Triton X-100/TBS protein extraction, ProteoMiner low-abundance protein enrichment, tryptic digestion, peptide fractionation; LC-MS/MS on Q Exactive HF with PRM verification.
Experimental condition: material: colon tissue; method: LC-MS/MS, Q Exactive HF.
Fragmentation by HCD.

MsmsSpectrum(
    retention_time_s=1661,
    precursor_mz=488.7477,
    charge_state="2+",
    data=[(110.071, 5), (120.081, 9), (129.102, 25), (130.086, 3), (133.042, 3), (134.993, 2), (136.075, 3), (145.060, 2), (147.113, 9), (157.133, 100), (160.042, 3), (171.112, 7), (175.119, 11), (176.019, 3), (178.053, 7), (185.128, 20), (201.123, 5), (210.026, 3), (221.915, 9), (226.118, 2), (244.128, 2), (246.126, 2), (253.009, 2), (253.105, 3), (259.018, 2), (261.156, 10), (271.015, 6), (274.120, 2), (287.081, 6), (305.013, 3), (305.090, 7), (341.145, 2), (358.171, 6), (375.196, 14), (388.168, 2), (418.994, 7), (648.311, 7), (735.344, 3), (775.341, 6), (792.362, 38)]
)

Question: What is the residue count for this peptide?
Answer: 9 residues in total.

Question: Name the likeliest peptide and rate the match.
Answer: ALGSC[Carbamidomethyl]LNNK [0.99]

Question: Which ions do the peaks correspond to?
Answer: 147.113 y1 +K; 261.156 y2 +N; 375.196 y3 +N; 648.311 y5 +C[Carbamidomethyl]L; 735.344 y6 +S; 792.362 y7 +G; 185.128 b2 +AL; 129.102 y1-H2O; 130.086 y1-NH3; 244.128 y2-NH3; 358.171 y3-NH3; 775.341 y7-NH3; 388.168 y7-NH3²⁺; 157.133 a2; 145.060 internal GS; 171.112 internal LG; 246.126 internal C[Carbamidomethyl]L-CO; 274.120 internal C[Carbamidomethyl]L; 287.081 internal GSC[Carbamidomethyl]-H2O; 305.090 internal GSC[Carbamidomethyl]; 133.042 Imm-C(cam)

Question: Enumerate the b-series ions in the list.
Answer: b2.

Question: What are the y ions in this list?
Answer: y1, y2, y3, y5, y6 and y7.

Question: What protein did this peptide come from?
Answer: Serine hydroxymethyltransferase, cytosolic (SHMT1, P34896), residues 64 to 72; the same sequence is also encoded elsewhere (other genes: 1).

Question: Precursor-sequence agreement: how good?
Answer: With a calculated m/z of 488.7477, the error comes to +0.1 ppm.